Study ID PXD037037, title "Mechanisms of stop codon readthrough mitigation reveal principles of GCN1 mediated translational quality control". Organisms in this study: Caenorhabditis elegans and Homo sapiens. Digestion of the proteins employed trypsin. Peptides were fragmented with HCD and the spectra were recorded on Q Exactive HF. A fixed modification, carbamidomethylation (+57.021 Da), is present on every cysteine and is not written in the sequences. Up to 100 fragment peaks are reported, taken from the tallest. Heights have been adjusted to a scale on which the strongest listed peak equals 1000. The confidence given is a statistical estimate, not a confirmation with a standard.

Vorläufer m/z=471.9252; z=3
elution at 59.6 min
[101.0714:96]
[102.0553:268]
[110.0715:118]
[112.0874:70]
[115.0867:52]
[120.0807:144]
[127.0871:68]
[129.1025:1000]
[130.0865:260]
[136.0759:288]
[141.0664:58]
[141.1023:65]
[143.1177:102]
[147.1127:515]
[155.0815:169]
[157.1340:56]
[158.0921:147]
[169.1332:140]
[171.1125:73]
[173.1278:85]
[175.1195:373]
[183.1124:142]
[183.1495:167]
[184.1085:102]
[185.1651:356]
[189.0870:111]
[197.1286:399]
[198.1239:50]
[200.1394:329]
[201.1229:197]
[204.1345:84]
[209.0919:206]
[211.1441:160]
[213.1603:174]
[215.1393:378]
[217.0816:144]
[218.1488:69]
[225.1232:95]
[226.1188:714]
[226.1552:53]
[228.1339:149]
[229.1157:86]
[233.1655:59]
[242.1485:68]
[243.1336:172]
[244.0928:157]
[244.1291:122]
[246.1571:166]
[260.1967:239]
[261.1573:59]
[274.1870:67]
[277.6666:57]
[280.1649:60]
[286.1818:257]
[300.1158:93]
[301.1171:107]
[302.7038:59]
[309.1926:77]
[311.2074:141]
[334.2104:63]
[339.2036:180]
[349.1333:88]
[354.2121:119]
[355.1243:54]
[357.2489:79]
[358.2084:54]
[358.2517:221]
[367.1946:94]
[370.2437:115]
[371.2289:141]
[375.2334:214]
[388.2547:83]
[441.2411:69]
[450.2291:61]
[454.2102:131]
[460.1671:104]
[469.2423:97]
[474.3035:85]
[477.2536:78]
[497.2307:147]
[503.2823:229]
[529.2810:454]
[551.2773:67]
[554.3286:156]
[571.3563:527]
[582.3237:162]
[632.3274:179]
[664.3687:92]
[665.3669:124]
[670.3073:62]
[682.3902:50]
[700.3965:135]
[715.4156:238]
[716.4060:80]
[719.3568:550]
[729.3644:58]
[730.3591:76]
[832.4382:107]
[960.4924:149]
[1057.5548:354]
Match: IDKPGALSEDQLK 99%
Molecular formula: C61H104N16O22
Explained intensity: 40%
Bonds covered: 10 of 12
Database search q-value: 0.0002
Protein: Small COPII coat GTPase SAR1 (sar-1, Q23445)
Organism: Caenorhabditis elegans
Neutral mass: 1412.754 Da
Fragment annotation:
129.1025: y_1-18
226.1188: internal PGA
719.3568: y_6
147.1127: y_1
529.2810: y_10^2
1057.5548: y_10
102.0553: immonium E
130.0865: y_1-17
260.1967: y_2
503.2823: y_4
201.1229: a_2
339.2036: b_3-18
632.3274: y_5
582.3237: b_6
554.3286: a_6
960.4924: y_9
371.2289: y_3-17
354.2121: internal KPGA
370.2437: y_3-18
832.4382: y_7
460.1671: internal SEDQ
101.0714: immonium Q
229.1157: b_2
388.2547: y_3
242.1485: internal GAL